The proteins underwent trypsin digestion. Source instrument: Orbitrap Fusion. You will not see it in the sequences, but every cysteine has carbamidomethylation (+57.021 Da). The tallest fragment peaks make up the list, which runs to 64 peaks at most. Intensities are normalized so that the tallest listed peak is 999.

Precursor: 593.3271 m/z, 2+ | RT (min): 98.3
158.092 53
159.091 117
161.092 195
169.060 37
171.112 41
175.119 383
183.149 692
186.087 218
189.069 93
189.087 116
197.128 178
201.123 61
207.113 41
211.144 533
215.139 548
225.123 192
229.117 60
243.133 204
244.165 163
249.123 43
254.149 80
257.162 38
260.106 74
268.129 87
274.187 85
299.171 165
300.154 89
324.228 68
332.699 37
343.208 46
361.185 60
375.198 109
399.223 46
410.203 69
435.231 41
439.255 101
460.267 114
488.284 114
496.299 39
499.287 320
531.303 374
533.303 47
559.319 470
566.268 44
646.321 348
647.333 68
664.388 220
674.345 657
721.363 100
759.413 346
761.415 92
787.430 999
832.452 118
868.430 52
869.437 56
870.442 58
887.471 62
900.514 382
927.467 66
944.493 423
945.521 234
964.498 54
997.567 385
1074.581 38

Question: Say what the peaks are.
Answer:
y1 +R 175.119
y3 +AE 375.198
y4 +L 488.284
y5 +A 559.319
y6 +D 674.345
y7 +L 787.430
y8 +L 900.514
y9 +P 997.567
y9++ 499.287
b2 +TS 189.087
b4 +PL 399.223
y1-NH3 158.092
b3-H2O 268.129
a2 161.092
int. LDA 300.154
int. PLL 324.228
int. PLLD 439.255

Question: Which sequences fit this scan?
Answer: TSPLLDALAER 99%

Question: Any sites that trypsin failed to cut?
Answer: Missed cleavages: none.